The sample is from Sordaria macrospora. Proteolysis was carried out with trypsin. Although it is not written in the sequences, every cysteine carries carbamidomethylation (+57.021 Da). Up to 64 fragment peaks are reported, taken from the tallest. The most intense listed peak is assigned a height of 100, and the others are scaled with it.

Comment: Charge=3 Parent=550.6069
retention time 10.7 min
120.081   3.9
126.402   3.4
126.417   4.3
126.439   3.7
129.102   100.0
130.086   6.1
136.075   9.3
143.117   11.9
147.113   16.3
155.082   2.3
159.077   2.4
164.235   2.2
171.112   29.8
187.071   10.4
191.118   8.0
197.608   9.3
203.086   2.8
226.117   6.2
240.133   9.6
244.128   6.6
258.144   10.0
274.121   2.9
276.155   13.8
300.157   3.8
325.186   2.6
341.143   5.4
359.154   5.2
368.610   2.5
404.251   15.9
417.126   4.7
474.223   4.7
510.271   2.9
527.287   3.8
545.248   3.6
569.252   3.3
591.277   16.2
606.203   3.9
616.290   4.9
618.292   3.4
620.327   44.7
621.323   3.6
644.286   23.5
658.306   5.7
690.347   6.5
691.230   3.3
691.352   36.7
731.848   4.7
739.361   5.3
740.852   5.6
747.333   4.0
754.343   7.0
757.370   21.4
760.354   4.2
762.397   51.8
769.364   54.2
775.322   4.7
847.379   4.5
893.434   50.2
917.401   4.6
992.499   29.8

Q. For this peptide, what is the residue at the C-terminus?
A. Lysine (K).

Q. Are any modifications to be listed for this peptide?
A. The answer is no.

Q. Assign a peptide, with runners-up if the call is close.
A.
1. LGEDDKVMAASEKEK (confident, 99%)

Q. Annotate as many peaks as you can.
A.
147.113	y1
276.155	y2
404.251	y3
620.327	y5
691.352	y6
762.397	y7
893.434	y8
992.499	y9
171.112	b2
300.157	b3
658.306	b6
757.370	b7
129.102	y1-H2O
130.086	y1-NH3
258.144	y2-H2O
731.848	y13-NH3^2+
760.354	y14-NH3^2+
739.361	b7-H2O
143.117	a2
159.077	int. AS
187.071	int. GE
203.086	int. MA
244.128	int. DK
274.121	int. MAA
359.154	int. DDK
417.126	int. GEDD

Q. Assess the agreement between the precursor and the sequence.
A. The calculated m/z comes out at 550.6065, for an error of +0.6 ppm.

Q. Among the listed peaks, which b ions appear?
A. b2, b3, b6 and b7.

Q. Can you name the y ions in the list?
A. y1, y2, y3, y5, y6, y7, y8 and y9.